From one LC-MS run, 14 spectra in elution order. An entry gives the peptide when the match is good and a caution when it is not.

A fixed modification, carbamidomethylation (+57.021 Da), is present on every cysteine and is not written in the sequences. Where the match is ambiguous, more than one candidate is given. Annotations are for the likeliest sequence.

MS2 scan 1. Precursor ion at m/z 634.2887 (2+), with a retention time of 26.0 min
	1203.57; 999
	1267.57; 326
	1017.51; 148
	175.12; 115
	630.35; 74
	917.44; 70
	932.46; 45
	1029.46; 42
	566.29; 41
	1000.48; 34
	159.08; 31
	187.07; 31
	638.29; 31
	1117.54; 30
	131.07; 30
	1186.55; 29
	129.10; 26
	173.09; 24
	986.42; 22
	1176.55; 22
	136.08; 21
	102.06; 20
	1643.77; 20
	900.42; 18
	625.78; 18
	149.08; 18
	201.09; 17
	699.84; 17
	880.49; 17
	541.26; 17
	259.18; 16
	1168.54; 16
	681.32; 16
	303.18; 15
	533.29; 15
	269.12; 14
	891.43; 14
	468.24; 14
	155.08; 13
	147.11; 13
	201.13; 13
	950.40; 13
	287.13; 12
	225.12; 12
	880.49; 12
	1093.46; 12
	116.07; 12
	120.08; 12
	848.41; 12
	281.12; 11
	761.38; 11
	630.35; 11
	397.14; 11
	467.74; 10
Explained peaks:
ion	m/z
y1	175.12
y4	566.29
y5	681.32
y7^2	467.74
y8^2	541.26
b2	187.07
b9	1093.46
y2-17	287.13
y7-17	917.44
y8-64	1017.51
b6-64	638.29
b8-64	900.42
b9-64	1029.46
a2	159.08
precursor-17^2	625.78
precursor	1267.57
imm. E	102.06
imm. Y	136.08
Match: GEM(ox)PRDVYER, probability 0.90
Chemical formula: C52H82N16O19S; Measured neutral mass: 1266.563 Da

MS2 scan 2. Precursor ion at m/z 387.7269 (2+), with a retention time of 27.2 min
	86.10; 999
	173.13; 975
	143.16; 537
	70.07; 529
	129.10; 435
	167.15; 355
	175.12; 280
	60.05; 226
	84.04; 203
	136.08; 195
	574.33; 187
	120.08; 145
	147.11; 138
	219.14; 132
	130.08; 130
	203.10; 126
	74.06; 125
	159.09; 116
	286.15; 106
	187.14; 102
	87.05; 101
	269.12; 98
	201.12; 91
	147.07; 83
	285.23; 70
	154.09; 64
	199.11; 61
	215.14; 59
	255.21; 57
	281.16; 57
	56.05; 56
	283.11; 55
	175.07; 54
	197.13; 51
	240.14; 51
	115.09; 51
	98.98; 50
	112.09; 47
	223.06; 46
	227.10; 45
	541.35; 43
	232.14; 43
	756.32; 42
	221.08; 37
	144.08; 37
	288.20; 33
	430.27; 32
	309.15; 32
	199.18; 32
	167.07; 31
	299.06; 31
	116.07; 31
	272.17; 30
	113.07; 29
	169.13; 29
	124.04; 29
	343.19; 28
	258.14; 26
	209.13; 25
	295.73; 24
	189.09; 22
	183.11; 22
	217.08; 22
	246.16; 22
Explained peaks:
ion	m/z
y1	175.12
y2	288.20
y6	574.33
b2	201.12
b3	258.14
b2-18	183.11
b3-18	240.14
a2	173.13
imm. T	74.06
imm. L/I	86.10
imm. R-17	112.09
Match: SIGGATIR, probability 0.50; or none of these, probability 0.50
Measured neutral mass: 773.439 Da

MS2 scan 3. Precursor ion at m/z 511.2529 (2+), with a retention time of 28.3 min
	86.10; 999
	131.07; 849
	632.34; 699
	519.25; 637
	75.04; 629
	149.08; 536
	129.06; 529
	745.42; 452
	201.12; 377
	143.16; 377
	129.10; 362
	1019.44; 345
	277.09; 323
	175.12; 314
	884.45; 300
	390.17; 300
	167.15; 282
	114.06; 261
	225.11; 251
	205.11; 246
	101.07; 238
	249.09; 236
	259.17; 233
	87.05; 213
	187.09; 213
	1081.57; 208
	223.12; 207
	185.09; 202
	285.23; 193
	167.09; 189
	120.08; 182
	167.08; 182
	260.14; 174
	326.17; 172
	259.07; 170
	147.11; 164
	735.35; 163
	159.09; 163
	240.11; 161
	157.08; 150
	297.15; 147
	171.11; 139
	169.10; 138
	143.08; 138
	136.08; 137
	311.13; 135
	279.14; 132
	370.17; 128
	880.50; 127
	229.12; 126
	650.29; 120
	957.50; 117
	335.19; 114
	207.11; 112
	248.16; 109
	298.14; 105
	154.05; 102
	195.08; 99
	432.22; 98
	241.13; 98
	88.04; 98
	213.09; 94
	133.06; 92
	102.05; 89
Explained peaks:
ion	m/z
y1	175.12
y3	432.22
y4	519.25
y5	632.34
y6	745.42
b2	277.09
b3	390.17
b2-64	213.09
b2-18	259.07
b3-64	326.17
a2	249.09
imm. L/I	86.10
imm. E	102.05
Match: M(ox)ELLSQER, probability 0.99
Chemical formula: C41H72N12O16S; Measured neutral mass: 1020.491 Da

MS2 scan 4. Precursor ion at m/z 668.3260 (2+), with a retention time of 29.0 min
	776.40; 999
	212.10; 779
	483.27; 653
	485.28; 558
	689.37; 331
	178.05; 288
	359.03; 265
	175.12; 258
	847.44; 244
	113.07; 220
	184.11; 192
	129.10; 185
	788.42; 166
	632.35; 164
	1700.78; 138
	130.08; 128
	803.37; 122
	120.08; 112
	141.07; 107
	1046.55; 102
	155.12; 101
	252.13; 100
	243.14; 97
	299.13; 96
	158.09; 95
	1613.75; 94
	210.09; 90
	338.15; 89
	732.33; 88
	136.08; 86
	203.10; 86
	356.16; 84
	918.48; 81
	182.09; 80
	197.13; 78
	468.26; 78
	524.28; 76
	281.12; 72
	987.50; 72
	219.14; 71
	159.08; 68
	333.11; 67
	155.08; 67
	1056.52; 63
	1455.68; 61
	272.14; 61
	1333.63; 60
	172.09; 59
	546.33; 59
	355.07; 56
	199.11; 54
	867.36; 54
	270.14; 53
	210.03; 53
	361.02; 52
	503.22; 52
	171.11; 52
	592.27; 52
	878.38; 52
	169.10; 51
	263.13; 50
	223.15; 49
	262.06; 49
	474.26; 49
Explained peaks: no assignments
Match: unassigned
Measured neutral mass: 1334.637 Da

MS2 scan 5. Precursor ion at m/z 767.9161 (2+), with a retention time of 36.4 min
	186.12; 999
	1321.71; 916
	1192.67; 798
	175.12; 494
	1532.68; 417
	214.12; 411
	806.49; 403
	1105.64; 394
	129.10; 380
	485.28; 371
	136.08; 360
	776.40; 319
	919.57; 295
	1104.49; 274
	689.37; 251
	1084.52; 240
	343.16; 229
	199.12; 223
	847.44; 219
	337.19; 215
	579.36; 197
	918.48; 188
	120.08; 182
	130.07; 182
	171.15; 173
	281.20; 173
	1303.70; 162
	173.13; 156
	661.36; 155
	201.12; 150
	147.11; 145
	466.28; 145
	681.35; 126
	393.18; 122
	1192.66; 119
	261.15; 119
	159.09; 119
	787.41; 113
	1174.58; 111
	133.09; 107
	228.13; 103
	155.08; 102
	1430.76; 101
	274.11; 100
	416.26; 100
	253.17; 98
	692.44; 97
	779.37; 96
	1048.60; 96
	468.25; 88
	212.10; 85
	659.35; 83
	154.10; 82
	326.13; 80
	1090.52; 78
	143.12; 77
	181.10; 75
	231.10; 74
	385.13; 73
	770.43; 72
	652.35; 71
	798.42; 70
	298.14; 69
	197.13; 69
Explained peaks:
ion	m/z
y1	175.12
y3	466.28
y4	579.36
y5	692.44
y6	806.49
y7	919.57
y9	1105.64
y10	1192.67
y11	1321.71
y11^2	661.36
b2	214.12
b3	343.16
y11-18	1303.70
y11-18^2	652.35
b3-17	326.13
a2	186.12
internal-IN	228.13
imm. Y	136.08
Match: NVESGEINILYKR, probability 0.99
Chemical formula: C67H111N19O22; Measured neutral mass: 1533.818 Da

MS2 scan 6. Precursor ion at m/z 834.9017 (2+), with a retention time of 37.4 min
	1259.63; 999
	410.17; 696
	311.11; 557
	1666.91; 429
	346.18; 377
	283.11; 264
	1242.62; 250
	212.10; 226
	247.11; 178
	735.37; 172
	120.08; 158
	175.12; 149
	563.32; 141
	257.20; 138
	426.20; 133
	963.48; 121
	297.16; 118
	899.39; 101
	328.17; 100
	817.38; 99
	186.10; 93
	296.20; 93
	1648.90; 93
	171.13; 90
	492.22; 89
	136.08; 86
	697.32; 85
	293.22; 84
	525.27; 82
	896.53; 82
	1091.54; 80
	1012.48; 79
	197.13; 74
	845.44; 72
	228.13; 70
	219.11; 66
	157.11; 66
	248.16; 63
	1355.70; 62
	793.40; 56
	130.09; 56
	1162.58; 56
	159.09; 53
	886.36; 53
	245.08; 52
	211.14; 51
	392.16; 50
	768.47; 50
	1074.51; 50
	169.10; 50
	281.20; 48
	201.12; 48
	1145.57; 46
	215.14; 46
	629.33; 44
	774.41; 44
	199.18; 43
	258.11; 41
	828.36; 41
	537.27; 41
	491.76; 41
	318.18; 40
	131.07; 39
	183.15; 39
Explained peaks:
ion	m/z
y2	248.16
y5	563.32
y7	735.37
y9	963.48
y10	1091.54
y11	1162.58
y12	1259.63
b2	311.11
b3	410.17
y1-17	130.09
y10-17	1074.51
y10-18^2	537.27
b2-64	247.11
b3-64	346.18
b3-18	392.16
a2	283.11
internal-PA	169.10
internal-VP	197.13
internal-LT	215.14
internal-QE	258.11
internal-PAQ	297.16
internal-PAQE	426.20
internal-PAQEV	525.27
imm. Y	136.08
Match: M(ox)YVPAQEVGDMALTK, probability 0.99
Chemical formula: C72H117N17O24S2; Measured neutral mass: 1667.789 Da

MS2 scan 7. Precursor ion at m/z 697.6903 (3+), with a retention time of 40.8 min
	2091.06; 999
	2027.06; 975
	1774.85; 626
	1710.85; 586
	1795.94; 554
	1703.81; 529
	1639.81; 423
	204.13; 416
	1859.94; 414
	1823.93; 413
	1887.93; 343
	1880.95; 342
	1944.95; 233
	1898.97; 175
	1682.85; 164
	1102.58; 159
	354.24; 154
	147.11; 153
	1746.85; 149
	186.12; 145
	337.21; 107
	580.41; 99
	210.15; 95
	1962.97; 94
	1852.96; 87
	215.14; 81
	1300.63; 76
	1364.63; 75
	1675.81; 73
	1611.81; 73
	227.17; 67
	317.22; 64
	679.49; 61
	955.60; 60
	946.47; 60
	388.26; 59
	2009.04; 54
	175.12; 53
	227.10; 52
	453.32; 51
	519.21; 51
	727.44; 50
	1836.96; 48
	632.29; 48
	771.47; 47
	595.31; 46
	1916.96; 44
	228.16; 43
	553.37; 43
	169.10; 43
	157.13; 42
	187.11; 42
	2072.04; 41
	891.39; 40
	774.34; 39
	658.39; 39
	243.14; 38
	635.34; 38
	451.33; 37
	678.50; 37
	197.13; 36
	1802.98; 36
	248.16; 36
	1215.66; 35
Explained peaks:
ion	m/z
y1	147.11
y2	204.13
y3	317.22
y4	388.26
y7	727.44
y16	1802.98
b6	774.34
b11	1364.63
b14	1703.81
b15	1774.85
b16	1887.93
b17	1944.95
y2-18	186.12
y2-17	187.11
b11-64	1300.63
b14-64	1639.81
b15-64	1710.85
b16-64	1823.93
b17-64	1880.95
a14	1675.81
a15	1746.85
a16	1859.94
a17	1916.96
precursor	2091.06
Match: (ac)-MDRISETVM(ox)SRPLEAIGK, probability 0.70; or (ac)-M(ox)DRISETVMSRPLEAIGK, probability 0.20
Localization is not certain.
Measured neutral mass: 2090.049 Da

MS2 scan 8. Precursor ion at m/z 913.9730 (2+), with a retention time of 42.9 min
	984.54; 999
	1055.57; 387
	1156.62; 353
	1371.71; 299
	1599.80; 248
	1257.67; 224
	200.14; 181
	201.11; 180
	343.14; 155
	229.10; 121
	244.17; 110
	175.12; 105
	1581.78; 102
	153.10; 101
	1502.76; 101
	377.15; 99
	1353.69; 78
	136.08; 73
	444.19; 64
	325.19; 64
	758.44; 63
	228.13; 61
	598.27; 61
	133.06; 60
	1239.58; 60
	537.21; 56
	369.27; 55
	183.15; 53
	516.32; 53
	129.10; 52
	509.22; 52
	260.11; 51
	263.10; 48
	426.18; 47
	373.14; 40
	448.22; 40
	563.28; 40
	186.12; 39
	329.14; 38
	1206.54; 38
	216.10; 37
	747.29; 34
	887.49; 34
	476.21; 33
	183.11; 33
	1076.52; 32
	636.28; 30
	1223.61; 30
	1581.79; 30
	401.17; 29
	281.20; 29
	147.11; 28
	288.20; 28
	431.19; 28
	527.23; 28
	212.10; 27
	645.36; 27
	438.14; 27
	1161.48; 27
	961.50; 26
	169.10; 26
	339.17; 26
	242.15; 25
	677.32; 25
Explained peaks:
ion	m/z
y1	175.12
y2	288.20
y4	516.32
y5	645.36
y6	758.44
y7	887.49
y8	984.54
y9	1055.57
y10	1156.62
y11	1257.67
y12	1371.71
y13	1502.76
y14	1599.80
b2	228.13
b3	325.19
y12-18	1353.69
y14-18	1581.79
a2	200.14
internal-AP	169.10
internal-PM-28	201.11
internal-NT	216.10
internal-PM	229.10
internal-PMN	343.14
internal-PMNT	444.19
Match: NLPMNTTAPELEEVLR, probability 0.99
Chemical formula: C78H131N21O27S; Measured neutral mass: 1825.931 Da

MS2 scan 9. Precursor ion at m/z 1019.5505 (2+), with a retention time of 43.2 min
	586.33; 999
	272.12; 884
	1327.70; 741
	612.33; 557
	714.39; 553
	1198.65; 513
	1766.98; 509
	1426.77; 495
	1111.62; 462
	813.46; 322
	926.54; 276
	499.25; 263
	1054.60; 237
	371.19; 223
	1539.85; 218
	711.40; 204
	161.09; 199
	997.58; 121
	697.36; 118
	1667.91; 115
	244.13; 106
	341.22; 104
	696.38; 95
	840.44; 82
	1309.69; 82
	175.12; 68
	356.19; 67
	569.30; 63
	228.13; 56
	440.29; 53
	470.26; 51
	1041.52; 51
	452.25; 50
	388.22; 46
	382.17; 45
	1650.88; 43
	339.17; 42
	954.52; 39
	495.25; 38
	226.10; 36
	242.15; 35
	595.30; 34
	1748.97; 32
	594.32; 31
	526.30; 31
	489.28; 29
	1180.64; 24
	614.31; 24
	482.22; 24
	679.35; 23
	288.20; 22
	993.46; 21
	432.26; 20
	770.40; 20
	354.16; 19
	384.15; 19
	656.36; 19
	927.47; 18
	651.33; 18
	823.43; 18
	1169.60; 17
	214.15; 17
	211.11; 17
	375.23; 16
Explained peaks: no assignments
Match: unidentified
Measured neutral mass: 2037.086 Da

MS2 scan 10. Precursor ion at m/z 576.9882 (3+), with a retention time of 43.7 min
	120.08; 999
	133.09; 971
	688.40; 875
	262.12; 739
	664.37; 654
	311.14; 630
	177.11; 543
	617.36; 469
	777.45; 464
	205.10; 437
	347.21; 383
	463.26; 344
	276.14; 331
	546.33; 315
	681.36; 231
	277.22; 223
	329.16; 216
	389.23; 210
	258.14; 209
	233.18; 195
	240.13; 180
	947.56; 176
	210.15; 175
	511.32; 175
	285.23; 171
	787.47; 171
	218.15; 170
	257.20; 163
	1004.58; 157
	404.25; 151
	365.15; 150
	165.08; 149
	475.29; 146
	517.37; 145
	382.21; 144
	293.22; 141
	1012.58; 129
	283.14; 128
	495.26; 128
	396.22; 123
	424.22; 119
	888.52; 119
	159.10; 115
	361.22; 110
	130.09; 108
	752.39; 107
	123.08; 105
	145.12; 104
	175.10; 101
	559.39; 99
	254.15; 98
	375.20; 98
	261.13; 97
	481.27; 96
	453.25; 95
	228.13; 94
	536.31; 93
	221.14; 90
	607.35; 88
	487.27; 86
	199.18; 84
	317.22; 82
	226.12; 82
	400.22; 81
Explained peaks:
ion	m/z
y2	218.15
y3	317.22
y4	404.25
y5	475.29
y6	546.33
y7	617.36
y8	688.40
y9	787.47
y10	888.52
y1-17	130.09
y12-18	1012.58
b3-18	311.14
b4-18	424.22
b5-18	495.26
b7-18	681.36
b8-18	752.39
internal-ASV-18	240.13
internal-ASV	258.14
internal-QIAS	400.22
Match: EAQIASVAATVAAAASVAK, probability 0.99
Chemical formula: C74H129N21O26; Measured neutral mass: 1727.943 Da

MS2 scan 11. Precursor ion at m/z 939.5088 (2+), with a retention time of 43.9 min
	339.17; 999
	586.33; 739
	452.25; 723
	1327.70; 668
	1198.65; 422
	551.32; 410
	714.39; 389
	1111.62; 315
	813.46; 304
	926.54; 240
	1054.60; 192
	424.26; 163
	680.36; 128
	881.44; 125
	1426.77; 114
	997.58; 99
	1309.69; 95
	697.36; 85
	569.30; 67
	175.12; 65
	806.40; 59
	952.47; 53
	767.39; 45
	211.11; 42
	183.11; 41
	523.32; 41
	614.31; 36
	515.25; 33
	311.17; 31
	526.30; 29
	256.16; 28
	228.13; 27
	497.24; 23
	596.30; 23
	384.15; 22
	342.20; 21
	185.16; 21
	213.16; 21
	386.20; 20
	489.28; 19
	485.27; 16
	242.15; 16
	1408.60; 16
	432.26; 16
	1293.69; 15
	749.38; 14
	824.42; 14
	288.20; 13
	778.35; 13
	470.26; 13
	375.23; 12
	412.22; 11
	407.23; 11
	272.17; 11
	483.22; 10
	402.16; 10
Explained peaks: no assignments
Match: none found
Measured neutral mass: 1877.003 Da

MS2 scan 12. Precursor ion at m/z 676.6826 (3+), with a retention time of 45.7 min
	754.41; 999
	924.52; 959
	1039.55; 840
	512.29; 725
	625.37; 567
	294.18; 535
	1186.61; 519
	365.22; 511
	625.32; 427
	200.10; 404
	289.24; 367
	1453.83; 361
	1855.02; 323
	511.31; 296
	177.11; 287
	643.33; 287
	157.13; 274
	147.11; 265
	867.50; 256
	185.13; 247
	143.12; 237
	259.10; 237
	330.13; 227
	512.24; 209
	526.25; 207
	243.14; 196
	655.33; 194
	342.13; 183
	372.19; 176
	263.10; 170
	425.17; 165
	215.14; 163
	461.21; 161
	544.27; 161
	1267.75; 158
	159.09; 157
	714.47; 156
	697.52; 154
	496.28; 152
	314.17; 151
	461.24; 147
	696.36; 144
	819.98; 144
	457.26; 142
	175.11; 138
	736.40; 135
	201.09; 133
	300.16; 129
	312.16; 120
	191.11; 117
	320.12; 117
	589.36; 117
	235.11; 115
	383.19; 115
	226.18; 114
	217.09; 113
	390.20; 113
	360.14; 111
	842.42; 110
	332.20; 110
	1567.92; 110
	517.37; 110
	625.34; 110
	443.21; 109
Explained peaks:
ion	m/z
y1	147.11
y2	294.18
y3	365.22
y4	512.29
y5	625.37
y6	754.41
y7	867.50
y8	924.52
y9	1039.55
y10	1186.61
b2	185.13
b3	314.17
b4	443.21
b6	643.33
b8	842.42
y6-18	736.40
b5-18	526.25
b6-18	625.32
b7-18	696.36
a2	157.13
internal-AQ	200.10
internal-AE	201.09
internal-LE	243.14
internal-FD	263.10
internal-GLE	300.16
internal-FDG	320.12
internal-AEE	330.13
internal-IFA	332.20
internal-EET-18	342.13
internal-EET	360.14
internal-EIF-18	372.19
internal-EIF	390.20
internal-EIFA	461.24
Match: LAEETVAQFDGLEIFAFK, probability 0.99
Chemical formula: C95H142N20O29; Measured neutral mass: 2027.026 Da

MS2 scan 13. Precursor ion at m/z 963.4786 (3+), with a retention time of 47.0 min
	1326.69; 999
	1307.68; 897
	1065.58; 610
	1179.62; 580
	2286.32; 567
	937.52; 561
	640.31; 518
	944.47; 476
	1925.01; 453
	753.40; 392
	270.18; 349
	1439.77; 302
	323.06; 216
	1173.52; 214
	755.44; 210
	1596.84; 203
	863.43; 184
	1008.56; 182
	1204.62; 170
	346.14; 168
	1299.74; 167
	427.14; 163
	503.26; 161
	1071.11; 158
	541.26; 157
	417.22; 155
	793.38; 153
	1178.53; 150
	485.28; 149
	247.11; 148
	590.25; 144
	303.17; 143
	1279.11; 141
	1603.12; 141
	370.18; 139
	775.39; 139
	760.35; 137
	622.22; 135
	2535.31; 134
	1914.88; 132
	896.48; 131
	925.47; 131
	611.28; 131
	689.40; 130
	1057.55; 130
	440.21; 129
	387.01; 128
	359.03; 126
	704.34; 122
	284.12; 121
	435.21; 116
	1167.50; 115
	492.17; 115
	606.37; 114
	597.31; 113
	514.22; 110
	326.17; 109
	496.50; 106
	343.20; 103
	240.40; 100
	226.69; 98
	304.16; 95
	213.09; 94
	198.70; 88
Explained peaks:
ion	m/z
y3	303.17
y5	503.26
y6	640.31
y7	753.40
y9	937.52
y10	1008.56
y11	1065.58
y12	1179.62
y13	1326.69
y14	1439.77
b3	270.18
b4	417.22
b7	760.35
internal-AGTI	343.20
Match: VAVM(ox)LDDMIDTAGTIFNGAALLHAEGAR, probability 0.90
Chemical formula: C124H202N34O41S2; Measured neutral mass: 2887.414 Da

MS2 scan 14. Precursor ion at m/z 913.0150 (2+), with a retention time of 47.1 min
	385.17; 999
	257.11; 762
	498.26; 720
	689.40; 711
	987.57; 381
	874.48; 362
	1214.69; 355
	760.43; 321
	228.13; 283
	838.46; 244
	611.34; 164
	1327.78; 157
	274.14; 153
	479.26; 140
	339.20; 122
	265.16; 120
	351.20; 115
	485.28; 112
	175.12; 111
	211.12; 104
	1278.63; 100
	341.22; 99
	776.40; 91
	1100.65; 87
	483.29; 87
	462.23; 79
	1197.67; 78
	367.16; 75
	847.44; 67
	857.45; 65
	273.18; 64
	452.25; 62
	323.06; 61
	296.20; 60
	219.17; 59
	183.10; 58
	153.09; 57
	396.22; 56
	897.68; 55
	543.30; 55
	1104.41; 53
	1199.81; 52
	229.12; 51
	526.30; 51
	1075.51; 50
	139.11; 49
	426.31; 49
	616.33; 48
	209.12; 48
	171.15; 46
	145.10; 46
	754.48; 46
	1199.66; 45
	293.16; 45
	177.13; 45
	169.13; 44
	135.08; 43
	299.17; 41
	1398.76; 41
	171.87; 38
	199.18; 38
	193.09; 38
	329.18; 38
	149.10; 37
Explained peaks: no assignments
Match: not identified
Measured neutral mass: 1824.015 Da

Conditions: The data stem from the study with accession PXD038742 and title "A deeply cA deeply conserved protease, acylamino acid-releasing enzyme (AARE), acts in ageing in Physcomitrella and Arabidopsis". Sample conditions: organism: Physcomitrella patens. Protease: trypsin. MS used: Q Exactive.